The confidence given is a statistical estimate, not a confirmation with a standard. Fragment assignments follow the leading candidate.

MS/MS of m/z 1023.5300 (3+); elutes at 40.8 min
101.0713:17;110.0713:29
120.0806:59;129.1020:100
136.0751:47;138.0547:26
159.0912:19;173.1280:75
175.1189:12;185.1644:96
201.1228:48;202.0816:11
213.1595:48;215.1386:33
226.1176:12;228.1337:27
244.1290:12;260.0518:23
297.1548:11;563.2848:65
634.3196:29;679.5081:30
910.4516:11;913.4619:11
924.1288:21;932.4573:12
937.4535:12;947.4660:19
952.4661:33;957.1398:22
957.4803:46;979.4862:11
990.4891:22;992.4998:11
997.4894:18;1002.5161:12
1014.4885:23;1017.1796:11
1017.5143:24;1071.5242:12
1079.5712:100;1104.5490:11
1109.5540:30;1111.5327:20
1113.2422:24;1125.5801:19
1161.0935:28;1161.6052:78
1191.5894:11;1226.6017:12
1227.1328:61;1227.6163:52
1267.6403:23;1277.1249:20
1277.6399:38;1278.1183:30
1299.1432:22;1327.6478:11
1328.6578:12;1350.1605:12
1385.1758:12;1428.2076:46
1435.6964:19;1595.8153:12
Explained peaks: {"563.2848": "y(5)", "634.3196": "y(6) +A", "1161.6052": "y(11)", "1002.5161": "y(18)(2+)", "1079.5712": "y(20)(2+) +PG", "1226.6017": "y(22)(2+) +MY", "1277.1249": "y(23)(2+) +T", "1327.6478": "y(24)(2+) +T", "1428.2076": "y(27)(2+) +SGG", "213.1595": "b(2) +VL", "910.4516": "b(9)", "1125.5801": "b(21)(2+)", "1161.0935": "b(22)(2+) +A", "129.1020": "y(1)-H2O", "185.1644": "a(2)", "1017.1796": "parent-H2O(3+)", "1017.5143": "parent-NH3(3+)", "202.0816": "internal SGG", "101.0713": "immonium Q", "136.0751": "immonium Y"}
Match: VLSGGTTMYPGIADRMQKEITALAPSTMK at M+1 - 90%
Calculated mass: 3066.5552 Da | Share of listed intensity explained: 42% | Bonds covered: 11 of 28

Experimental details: The analysed material came from Homo sapiens. Tandem mass spectra were obtained by HCD.